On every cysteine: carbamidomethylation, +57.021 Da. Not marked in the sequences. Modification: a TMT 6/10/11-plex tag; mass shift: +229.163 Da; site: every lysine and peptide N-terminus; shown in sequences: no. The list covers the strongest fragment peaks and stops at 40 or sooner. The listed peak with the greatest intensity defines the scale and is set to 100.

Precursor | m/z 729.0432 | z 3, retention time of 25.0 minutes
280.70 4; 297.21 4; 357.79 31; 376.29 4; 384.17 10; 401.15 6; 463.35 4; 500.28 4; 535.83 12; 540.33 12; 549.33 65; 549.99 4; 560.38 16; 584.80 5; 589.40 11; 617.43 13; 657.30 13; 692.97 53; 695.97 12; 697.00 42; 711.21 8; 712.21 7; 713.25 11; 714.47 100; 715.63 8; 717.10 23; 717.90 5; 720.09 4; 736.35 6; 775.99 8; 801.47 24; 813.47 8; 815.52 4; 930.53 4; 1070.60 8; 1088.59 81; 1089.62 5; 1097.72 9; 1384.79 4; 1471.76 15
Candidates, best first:
1. SQGSPEDSAPQASPGPSK (prob. 0.99)
Mods: only the fixed ones; Molecular formula: C86[13C]8H151N23[15N]2O34; Theoretical neutral mass: 2184.1064 Da; Error: +0.6 ppm; Backbone bonds with an ion: 11 of 17; Organism: Homo sapiens; Order not shown by the fragments: S1-S4, P5-E6, S8-A9, P10-Q11
What each peak is: y1 = 376.29, y2 = 463.35, y3 = 560.38, y3²⁺ = 280.70, y4 = 617.43, y5 = 714.47, y5²⁺ = 357.79, y6 = 801.47, y6²⁺ = 401.15, y9 = 1097.72, y9²⁺ = 549.33, b4 = 589.40, b6 = 815.52, b7 = 930.53, b9 = 1088.59, b11²⁺ = 657.30, b12 = 1384.79, b12²⁺ = 692.97, b13 = 1471.76, b13²⁺ = 736.35, b15²⁺ = 813.47, y9-H2O²⁺ = 540.33, b9-H2O = 1070.60, b9-H2O²⁺ = 535.83, b14-H2O²⁺ = 775.99, y5 iso1 = 715.63, b9 iso1 = 1089.62

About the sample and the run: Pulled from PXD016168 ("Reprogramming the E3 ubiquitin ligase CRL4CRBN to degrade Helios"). Species sampled: Homo sapiens. Experimental condition: run type: fraction series; strain: Jurkat; material: cells; health: T-cell acute lymphoblastic leukemia cell line; time: 4 hours; tmt channels: vehicle (DMSO) x3, ALV1 1 µM, ALV2 1 µM; fraction: 12. The enzyme used for digestion was trypsin. Measured on Orbitrap Fusion Lumos (CID). Fragment m/z values are accurate only to about 0.5.